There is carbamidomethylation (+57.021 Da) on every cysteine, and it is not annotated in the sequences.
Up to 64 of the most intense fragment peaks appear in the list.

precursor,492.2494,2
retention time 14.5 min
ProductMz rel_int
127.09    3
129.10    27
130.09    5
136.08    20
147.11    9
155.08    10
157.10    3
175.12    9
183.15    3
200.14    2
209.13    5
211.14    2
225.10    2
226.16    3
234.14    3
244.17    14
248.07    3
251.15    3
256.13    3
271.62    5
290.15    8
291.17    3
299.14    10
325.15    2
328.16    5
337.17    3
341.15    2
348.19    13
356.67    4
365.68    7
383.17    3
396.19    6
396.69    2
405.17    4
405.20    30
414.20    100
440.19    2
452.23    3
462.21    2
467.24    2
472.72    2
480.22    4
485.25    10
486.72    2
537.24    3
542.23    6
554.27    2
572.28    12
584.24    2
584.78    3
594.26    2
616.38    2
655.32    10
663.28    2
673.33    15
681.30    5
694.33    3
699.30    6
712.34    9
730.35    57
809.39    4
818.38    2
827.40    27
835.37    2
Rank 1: [Carbamyl]-LPGTSHGGSK - 0.99
Modified residues: carbamylation on the N-terminus
Precursor error: +1.1 ppm
Intensity explained: 73%
Protein match: Structural maintenance of chromosomes flexible hinge domain-containing protein 1 (SMCHD1, A6NHR9)
Location: 733-742
Species: Homo sapiens
Labelled peaks: y1 (147.11) | y2 (234.14) | y3 (291.17) | y4 (348.19) | y5 (485.25) | y6 (572.28) | y7 (673.33) | y7^2 (337.17) | y8 (730.35) | y8^2 (365.68) | y9 (827.40) | y9^2 (414.20) | b1 (157.10) | y1-NH3 (130.09) | y5-H2O (467.24) | y6-H2O (554.27) | y7-H2O (655.32) | y7-H2O^2 (328.16) | y8-H2O (712.34) | y8-H2O^2 (356.67) | y9-H2O (809.39) | y9-H2O^2 (405.20) | a1 (129.10) | a2 (226.16) | internal-PG-CO (127.09) | internal-PG (155.08) | internal-SH (225.10) | internal-PGT (256.13) | internal-GTSH (383.17) | internal-PGTSH (480.22) | internal-PGTSHG (537.24)

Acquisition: Sampled organism(s): Homo sapiens. The sample: clinical group: histologically normal; time: adult; material: monocytes; extract: basic reversed-phase peptide fractionation; method: basic reversed-phase fractionation, LTQ Orbitrap Elite; fraction: 24. The enzyme used for digestion was trypsin. The fragmentation method was HCD.